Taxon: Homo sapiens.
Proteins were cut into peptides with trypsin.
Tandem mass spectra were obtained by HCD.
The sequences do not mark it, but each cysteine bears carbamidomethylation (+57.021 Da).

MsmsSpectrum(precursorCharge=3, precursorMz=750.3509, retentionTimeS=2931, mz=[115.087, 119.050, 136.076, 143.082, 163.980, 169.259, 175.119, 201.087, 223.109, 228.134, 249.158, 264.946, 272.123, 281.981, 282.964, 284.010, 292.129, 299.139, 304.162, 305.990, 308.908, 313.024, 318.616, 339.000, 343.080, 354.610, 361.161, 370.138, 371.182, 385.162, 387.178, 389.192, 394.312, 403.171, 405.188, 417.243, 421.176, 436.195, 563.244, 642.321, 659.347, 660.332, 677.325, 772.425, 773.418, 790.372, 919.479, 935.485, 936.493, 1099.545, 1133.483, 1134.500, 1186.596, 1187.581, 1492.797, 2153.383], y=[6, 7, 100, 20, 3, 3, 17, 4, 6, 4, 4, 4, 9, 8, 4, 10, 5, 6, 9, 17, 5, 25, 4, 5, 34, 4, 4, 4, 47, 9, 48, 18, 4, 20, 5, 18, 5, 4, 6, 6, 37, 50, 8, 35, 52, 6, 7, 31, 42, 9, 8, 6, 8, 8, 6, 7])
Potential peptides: {"AAEYQLNDSASYYLN(deam)QLER": 0.60, "AAEYQLNDSASYYLNQ(deam)LER": 0.35}
Positional isomers that this scan does not fully resolve.
Interpreted peaks for the leading candidate:
136.076	imm(Y)
773.418	y6
660.332	y5
936.493	y7
143.082	b2
417.243	y3
175.119	y1
304.162	y2
272.123	b3
1099.545	y8
1186.596	y9
1133.483	b11-NH3
115.087	a2
790.372	b7
642.321	y5-H2O
563.244	b5
292.129	internal YQ
201.087	internal AE
228.134	internal LN